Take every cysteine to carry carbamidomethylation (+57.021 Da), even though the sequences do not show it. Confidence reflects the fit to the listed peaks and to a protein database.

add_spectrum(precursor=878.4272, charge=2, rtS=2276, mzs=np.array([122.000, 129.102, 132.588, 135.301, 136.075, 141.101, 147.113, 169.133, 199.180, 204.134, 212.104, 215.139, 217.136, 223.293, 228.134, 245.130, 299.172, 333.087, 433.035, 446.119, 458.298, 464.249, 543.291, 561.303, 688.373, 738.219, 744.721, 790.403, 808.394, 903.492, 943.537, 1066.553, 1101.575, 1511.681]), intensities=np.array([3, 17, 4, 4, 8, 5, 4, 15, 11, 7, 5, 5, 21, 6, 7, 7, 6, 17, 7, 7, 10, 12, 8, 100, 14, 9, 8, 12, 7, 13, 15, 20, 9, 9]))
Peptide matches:
- IMGCDIYLTQPPYGK (very strong)
Formula: C79H122N18O23S2
Theoretical neutral mass: 1754.8372 Da
Intensity explained: 59%
Protein: Ribulose bisphosphate carboxylase large chain, catalytic domain protein (HMP0721_0955, E6MG22)
Protein positions: 318-332
Protein's organism: Pseudoramibacter alactolyticus
Neutral mass: 1754.840 Da
Fragment annotation: y1-H2O 129.102; immonium Y 136.075; y1 147.113; y2 204.134; LT internal 215.139; a2 217.136; b2 245.130; GCD internal 333.087; y4 464.249; y5 561.303; y7 790.403; y8 903.492; y9 1066.553

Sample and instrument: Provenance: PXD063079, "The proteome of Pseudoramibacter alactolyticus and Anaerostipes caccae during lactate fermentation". Species listed for the study: Anaerostipes caccae and Pseudoramibacter alactolyticus. Recorded for this sample: material: cells; time: mid-exponential phase. The protein sample was treated with trypsin for digestion. For these measurements the instrument was Q Exactive and fragmentation was done by HCD.